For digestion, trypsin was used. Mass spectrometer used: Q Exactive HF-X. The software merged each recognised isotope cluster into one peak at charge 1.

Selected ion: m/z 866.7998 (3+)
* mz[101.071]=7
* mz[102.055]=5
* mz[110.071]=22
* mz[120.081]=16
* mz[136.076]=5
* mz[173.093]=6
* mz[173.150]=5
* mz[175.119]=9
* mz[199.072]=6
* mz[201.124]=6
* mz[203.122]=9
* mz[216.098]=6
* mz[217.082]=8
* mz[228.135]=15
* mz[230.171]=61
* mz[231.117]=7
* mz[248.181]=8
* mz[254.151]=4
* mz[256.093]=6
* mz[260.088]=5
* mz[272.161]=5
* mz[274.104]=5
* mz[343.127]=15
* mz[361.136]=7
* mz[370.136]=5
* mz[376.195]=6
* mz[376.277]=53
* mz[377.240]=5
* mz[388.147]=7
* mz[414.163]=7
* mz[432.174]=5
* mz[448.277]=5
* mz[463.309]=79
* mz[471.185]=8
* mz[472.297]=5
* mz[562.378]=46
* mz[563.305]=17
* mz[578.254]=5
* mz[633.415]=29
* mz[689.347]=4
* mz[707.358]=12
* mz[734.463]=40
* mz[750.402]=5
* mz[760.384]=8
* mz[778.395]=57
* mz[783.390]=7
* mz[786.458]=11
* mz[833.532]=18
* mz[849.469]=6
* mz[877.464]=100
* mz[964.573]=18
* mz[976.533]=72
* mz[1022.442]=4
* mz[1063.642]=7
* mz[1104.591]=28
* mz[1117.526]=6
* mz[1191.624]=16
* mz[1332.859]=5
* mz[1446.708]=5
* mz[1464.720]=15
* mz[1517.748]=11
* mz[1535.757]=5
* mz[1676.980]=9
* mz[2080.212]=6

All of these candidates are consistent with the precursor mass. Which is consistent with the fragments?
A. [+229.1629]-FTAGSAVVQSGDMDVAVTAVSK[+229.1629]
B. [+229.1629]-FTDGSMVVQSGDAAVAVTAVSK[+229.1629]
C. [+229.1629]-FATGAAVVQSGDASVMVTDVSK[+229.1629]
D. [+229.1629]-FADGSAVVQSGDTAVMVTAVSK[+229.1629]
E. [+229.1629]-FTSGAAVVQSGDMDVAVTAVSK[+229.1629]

Pick D, [+229.1629]-FADGSAVVQSGDTAVMVTAVSK[+229.1629].

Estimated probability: 99%
Peaks accounted for: y1+ at 376.277, y2+ at 463.309, y3+ at 562.378, y4+ at 633.415, y5+ at 734.463, y6+ at 833.532, y7+ at 964.573, y8+ at 1063.642, b1+ at 377.240, b2+ at 448.277, b3+ at 563.305, b5+ at 707.358, b6+ at 778.395, b7+ at 877.464, b8+ at 976.533, b9+ at 1104.591, b10+ at 1191.624, b13+ at 1464.720, b14+ at 1535.757, b5-H2O+ at 689.347, b6-H2O+ at 760.384, b13-H2O+ at 1446.708, b14-H2O+ at 1517.748, a6+ at 750.402, a7+ at 849.469, internal TA at 173.093, internal DT-H2O at 199.072, internal VT at 201.124, internal VM-CO at 203.122, internal QS at 216.098, internal DT at 217.082, internal VQ at 228.135, internal VM at 231.117, internal TAV-H2O at 254.151, internal GDT-H2O at 256.093, internal DGS at 260.088, internal TAV at 272.161, internal GDT at 274.104, internal SGDT at 361.136, internal QSGD at 388.147, immonium Q at 101.071, immonium F at 120.081, intact tag at 230.171